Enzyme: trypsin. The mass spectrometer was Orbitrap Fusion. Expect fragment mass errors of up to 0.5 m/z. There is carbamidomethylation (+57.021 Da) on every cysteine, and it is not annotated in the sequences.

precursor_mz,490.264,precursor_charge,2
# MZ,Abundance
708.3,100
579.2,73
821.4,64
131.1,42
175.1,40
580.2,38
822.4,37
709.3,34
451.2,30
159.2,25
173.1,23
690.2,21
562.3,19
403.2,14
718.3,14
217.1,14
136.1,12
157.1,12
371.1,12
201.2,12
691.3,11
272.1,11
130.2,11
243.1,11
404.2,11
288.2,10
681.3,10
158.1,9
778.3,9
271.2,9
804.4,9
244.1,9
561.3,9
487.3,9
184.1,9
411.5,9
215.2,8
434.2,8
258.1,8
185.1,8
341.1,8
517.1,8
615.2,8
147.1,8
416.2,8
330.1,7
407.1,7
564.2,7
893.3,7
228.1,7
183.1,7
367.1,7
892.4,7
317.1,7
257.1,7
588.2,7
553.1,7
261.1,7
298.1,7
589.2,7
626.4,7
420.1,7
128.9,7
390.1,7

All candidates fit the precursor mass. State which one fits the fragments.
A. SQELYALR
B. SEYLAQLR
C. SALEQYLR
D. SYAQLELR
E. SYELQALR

Answer: C (SALEQYLR). The counts of b and y ions that match are 3 for A, 8 for B, 10 for C, 4 for D and 5 for E.

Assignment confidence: 99%
Marked peaks: 131.1 = a2, 136.1 = immonium Y, 157.1 = y1-H2O, 159.2 = b2, 175.1 = y1, 271.2 = y2-NH3, 272.1 = b3, 288.2 = y2, 411.5 = y6++, 451.2 = y3, 561.3 = y4-H2O, 562.3 = y4-NH3, 579.2 = y4, 708.3 = y5, 709.3 = y5 isotope, 804.4 = y6-NH3, 821.4 = y6, 822.4 = y6 isotope, 892.4 = y7